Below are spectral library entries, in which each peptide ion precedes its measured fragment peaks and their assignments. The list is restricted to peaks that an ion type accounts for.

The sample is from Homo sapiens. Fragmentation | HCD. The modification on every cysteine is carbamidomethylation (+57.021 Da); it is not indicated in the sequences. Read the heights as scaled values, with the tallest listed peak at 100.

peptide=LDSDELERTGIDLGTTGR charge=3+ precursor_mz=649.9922
-----
102.056 ... 12 <immonium E>
112.087 ... 10 <immonium R-NH3>
158.093 ... 17 <y1-NH3>
159.077 ... 7 <int. TG>
175.071 ... 9 <int. DS-CO>
175.119 ... 34 <y1>
201.123 ... 71 <a2>
203.066 ... 19 <int. DS>
215.114 ... 10 <y2-NH3>
215.139 ... 17 <int. EL-CO>
229.118 ... 61 <b2>
232.140 ... 11 <y2>
243.134 ... 7 <int. EL>
245.077 ... 10 <int. DE>
316.160 ... 14 <y3-NH3>
332.108 ... 14 <int. SDE>
333.188 ... 8 <y3>
434.237 ... 14 <y4>
447.135 ... 7 <int. DSDE>
473.245 ... 6 <y5-H2O>
491.257 ... 54 <y5>
573.815 ... 23 <y11^2>
604.341 ... 100 <y6>
638.337 ... 16 <y12^2>
694.878 ... 34 <y13^2>
719.369 ... 33 <y7>
750.394 ... 16 <y14-H2O^2>
759.399 ... 48 <y14^2>
816.912 ... 15 <y15^2>
817.417 ... 17 <y15^2 iso1>
851.425 ... 13 <y16-H2O^2>
860.428 ... 73 <y16^2>
889.476 ... 16 <y9>
908.939 ... 17 <y17-H2O^2>
917.942 ... 44 <y17^2>
990.521 ... 17 <y10>
1116.515 ... 34 <b10>
-----
Match confidence: 99%

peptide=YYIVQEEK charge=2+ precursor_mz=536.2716
-----
129.102 ... 8 <y1-H2O>
130.086 ... 3 <y1-NH3>
136.076 ... 100 <immonium Y>
147.113 ... 6 <y1>
228.134 ... 4 <int. VQ>
240.097 ... 3 <int. QE-H2O>
249.159 ... 4 <int. YI-CO>
258.108 ... 5 <int. QE>
258.144 ... 5 <y2-H2O>
276.155 ... 5 <y2>
277.155 ... 2 <int. YI>
299.139 ... 60 <a2>
327.133 ... 13 <b2>
341.219 ... 1 <int. IVQ>
357.175 ... 1 <int. VQE>
369.140 ... 1 <int. QEE-H2O>
387.150 ... 2 <int. QEE>
387.187 ... 8 <y3-H2O>
405.198 ... 3 <y3>
470.260 ... 2 <int. IVQE>
515.245 ... 4 <y4-H2O>
516.231 ... 5 <y4-NH3>
533.255 ... 5 <y4>
632.322 ... 14 <y5>
745.408 ... 23 <y6>
908.473 ... 4 <y7>
-----
Match confidence: 99%